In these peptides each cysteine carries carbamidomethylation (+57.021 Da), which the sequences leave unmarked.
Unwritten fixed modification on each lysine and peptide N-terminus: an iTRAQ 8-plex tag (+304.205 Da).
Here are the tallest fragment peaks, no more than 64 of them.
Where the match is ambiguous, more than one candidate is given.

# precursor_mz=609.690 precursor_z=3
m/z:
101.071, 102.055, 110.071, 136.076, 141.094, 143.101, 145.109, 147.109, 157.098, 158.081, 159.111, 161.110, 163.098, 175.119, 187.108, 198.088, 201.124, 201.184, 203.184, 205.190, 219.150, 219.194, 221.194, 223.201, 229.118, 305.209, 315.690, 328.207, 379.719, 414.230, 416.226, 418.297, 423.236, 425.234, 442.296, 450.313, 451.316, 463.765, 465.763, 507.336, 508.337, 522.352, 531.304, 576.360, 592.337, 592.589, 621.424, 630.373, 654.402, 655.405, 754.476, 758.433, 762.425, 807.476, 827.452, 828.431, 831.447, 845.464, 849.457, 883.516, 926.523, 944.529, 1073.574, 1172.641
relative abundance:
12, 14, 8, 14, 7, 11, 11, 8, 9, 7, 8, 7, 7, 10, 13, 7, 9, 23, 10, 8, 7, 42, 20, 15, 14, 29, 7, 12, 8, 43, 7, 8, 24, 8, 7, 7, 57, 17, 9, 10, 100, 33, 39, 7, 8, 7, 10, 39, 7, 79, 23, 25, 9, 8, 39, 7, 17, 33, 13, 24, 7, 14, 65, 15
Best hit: PEVQSVQ[+0.9840]VFGK
Estimated confidence: 0.99
Competing matches: none in contention
Modified residues: deamidation on Q7
Calculated mass: 1826.0399 Da
Intensity explained: 61%
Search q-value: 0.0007
Protein: 40S ribosomal protein S16 (PHATRDRAFT_17519, B7FPK3)
Position in protein: 2-12
Measured neutral mass: 1826.048 Da
Order taken from the database: P1-E2
Annotated peaks: 451.316 -> y1 +K, 508.337 -> y2 +G, 655.405 -> y3 +F, 328.207 -> y3^2+, 754.476 -> y4 +V, 883.516 -> y5 +Q[+0.9840], 531.304 -> b2 +PE, 630.373 -> b3 +V, 758.433 -> b4 +Q, 845.464 -> b5 +S, 944.529 -> b6 +V, 1073.574 -> b7 +Q[+0.9840], 1172.641 -> b8 +V, 827.452 -> b5-18, 828.431 -> b5-17, 926.523 -> b6-18, 159.111 -> internal SV-28, 187.108 -> internal SV, 201.124 -> internal EV-28, 229.118 -> internal EV, 414.230 -> internal VQSV, 101.071 -> immonium Q, 102.055 -> immonium E, 305.209 -> tag ion

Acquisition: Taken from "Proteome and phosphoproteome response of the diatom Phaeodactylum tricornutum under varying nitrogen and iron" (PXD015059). The sample was sourced from Phaeodactylum tricornutum. The diatom Phaeodactylum tricornutum was grown under varying iron levels over a diel cycle, or under short-term nitrogen changes with different nitrogen sources. The proteome and phosphoproteome were profiled with iTRAQ labelling to find phosphorylation changes tied to nutrient status. Conditions of this sample: material: cells. Enzyme: trypsin. The experiment used LTQ Orbitrap Velos as its mass spectrometer.